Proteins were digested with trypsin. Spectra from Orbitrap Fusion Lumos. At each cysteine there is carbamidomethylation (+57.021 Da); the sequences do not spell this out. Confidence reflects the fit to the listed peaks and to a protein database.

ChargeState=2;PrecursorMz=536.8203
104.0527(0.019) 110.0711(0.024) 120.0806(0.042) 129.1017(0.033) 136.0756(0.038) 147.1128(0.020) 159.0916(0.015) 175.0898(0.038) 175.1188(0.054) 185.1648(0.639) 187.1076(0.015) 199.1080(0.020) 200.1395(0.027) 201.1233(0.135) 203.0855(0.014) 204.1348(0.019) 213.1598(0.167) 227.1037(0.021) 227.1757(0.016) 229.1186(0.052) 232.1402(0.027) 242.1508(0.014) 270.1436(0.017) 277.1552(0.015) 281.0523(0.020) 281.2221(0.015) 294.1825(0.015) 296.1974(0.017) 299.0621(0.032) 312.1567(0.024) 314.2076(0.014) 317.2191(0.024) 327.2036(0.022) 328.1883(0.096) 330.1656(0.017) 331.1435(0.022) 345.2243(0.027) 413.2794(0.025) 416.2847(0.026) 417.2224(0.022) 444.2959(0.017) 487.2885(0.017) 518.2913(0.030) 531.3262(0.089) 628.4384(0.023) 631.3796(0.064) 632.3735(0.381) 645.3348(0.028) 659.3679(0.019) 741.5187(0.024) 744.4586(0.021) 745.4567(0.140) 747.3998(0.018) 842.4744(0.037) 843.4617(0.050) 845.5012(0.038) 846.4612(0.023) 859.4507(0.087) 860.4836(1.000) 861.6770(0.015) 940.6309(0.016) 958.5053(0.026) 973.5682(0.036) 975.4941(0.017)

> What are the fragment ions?
y1 +R 175.1188, y2 +G 232.1402, y3 +L 345.2243, y4 +V 444.2959, y5 +S 531.3262, y6 +T 632.3735, y7 +I 745.4567, y8 +N(+0.98) 860.4836, y9 +I 973.5682, y9++ 487.2885, b2 +VI 213.1598, b3 +N(+0.98) 328.1883, y8-H2O 842.4744, y8-NH3 843.4617, a2 185.1648, internal-SV 187.1076, internal-IN(+0.98)-CO 201.1233, internal-IN(+0.98) 229.1186, internal-N(+0.98)IT-H2O 312.1567, internal-N(+0.98)IT 330.1656

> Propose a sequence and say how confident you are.
VIN(+0.98)ITSVLGR (99%)

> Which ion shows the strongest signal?
Identity of m/z 860.4836: y8 - the last 8 residues (NITSVLGR), charge 1+.

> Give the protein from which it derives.
Retinol dehydrogenase 5 (RDH5, Q92781), residues 158 to 167.

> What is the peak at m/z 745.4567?
m/z 745.4567 = y7; the last 7 residues (ITSVLGR), charge 1+.